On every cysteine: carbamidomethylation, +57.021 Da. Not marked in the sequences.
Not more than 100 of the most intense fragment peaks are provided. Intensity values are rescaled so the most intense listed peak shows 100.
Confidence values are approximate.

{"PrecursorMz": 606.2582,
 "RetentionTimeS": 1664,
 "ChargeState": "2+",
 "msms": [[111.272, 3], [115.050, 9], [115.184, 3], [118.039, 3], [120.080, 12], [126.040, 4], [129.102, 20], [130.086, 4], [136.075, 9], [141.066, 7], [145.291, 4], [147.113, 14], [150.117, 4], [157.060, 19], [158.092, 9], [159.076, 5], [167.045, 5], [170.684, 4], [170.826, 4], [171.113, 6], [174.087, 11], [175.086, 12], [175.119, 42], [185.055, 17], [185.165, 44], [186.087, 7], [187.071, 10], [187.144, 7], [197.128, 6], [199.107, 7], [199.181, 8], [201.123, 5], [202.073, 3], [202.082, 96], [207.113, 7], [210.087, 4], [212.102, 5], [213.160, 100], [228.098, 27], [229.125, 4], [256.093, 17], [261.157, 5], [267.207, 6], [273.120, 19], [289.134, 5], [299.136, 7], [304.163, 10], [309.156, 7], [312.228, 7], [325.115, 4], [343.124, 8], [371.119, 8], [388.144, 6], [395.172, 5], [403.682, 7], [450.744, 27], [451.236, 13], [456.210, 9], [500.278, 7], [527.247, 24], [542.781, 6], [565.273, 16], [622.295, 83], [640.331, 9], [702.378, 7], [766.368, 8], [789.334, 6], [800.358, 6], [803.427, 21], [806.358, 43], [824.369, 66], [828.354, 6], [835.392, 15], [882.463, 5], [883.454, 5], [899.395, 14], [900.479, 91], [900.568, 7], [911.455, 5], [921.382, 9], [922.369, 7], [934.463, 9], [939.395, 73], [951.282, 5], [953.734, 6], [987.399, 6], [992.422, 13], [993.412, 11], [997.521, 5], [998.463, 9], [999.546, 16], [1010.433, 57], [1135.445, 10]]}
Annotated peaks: 175.12 = y1 +R, 304.16 = y2 +E, 565.27 = y4 +NF, 622.30 = y5 +G, 824.37 = y6 +W(+15.99), 939.40 = y7 +D, 1010.43 = y8 +A, 202.08 = b2 +SN, 273.12 = b3 +A, 388.14 = b4 +D, 158.09 = y1-NH3, 806.36 = y6-H2O, 403.68 = y6-H2O++, 921.38 = y7-H2O, 922.37 = y7-NH3, 992.42 = y8-H2O, 993.41 = y8-NH3, 185.06 = b2-NH3, 256.09 = b3-NH3, 371.12 = b4-NH3, 174.09 = a2, 159.08 = int AD-CO, 186.09 = int NA, 187.07 = int AD, 120.08 = Imm-F
ID: SNADW(+15.99)GNFER
Certainty: 90%
Monoisotopic mass: 1210.5003 Da | Precursor error: +1.3 ppm | Bond coverage: 7 of 9 | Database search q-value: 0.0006 | Source protein: RagB/SusD domain protein (Fjoh_1561, A5FJL9) | Protein positions: 285-294 | Protein's organism: Flavobacterium johnsoniae | Neutral mass: 1210.502 Da

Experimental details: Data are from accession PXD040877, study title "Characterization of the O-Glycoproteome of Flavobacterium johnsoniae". Sample origin: Flavobacterium johnsoniae UW101. Sample conditions: strain: UW101; extract: SDS-PAGE gel bands, trypsin digest. Proteolytic enzyme: trypsin. Acquired on Orbitrap Fusion Lumos.